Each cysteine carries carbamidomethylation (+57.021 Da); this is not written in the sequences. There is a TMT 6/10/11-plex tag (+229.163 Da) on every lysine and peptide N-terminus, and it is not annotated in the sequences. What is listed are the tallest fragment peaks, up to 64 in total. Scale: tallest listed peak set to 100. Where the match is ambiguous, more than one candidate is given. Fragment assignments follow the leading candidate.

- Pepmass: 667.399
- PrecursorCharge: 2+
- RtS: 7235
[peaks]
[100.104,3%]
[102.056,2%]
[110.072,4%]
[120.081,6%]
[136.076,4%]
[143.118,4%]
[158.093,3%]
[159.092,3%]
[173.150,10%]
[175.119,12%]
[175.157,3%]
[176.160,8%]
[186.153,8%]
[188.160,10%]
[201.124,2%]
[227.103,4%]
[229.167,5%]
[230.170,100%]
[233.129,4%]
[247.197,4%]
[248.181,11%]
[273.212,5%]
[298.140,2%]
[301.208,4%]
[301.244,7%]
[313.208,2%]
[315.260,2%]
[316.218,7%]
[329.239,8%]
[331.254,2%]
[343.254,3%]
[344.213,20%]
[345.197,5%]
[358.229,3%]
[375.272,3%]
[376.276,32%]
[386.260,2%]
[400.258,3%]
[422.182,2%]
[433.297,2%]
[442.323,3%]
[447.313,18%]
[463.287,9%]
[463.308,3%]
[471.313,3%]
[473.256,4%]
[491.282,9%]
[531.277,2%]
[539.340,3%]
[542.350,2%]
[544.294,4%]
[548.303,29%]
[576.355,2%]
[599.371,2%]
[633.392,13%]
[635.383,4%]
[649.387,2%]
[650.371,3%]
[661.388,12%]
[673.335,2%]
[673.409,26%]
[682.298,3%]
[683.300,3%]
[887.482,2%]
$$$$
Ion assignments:
mz,ion
376.276,y1 +K
447.313,y2 +A
576.355,y3 +E
673.409,y4 +P
344.213,b1 +N
491.282,b2 +F
548.303,b3 +G
661.388,b4 +L
887.482,b6 +PE
531.277,b3-NH3
316.218,a1
463.287,a2
633.392,a4
298.140,internal-PEA
102.056,imm E
120.081,imm F
230.170,whole tag
Top hit: NFGLPEAK
P(correct): 99%
PTMs: only the fixed ones | Molecular formula: C56[13C]8H102N12[15N]2O16 | Matched intensity: 59% | Bond coverage: 7 of 7 | From protein: Plastid lipid-associated protein/fibrillin conserved domain-containing protein (EMIHUDRAFT_447420, R1FRA0) | Location: 217-224 | Neutral mass: 1332.783 Da | Stretches of unproven order: none

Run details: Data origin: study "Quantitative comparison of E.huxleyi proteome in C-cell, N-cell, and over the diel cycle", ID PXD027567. Material from Emiliania huxleyi was analysed. Digestion enzyme: trypsin. MS2 spectra: HCD, acquired on Q Exactive HF.